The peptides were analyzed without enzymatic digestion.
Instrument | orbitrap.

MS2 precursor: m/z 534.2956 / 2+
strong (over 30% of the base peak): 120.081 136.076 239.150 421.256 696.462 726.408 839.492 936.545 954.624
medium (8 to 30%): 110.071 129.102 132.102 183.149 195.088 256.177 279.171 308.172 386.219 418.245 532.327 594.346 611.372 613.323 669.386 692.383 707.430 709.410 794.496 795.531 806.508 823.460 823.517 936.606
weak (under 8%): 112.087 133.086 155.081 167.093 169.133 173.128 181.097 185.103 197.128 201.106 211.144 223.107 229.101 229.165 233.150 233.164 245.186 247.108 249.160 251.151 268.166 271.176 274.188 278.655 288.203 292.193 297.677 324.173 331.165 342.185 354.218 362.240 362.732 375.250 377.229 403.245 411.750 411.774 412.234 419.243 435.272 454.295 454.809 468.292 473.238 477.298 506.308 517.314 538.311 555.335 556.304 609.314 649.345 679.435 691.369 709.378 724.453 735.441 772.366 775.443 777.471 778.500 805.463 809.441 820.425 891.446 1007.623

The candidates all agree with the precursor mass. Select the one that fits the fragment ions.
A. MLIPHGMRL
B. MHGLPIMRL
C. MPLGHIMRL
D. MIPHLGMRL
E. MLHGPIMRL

Candidate C.

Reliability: very high, 99%
Explained peaks:
726.408 → y_6
839.492 → y_7
421.256 → internal LGHI
936.545 → y_8
669.386 → y_5
532.327 → y_4
110.071 → imm(H)
132.102 → y_1
308.172 → internal LGH
419.243 → y_3
268.166 → internal PLG
201.106 → a_2
342.185 → b_3
229.101 → b_2
709.378 → y_6-17
649.345 → b_6
112.087 → imm(R-17)
324.173 → b_3-18
288.203 → y_2
271.176 → y_2-17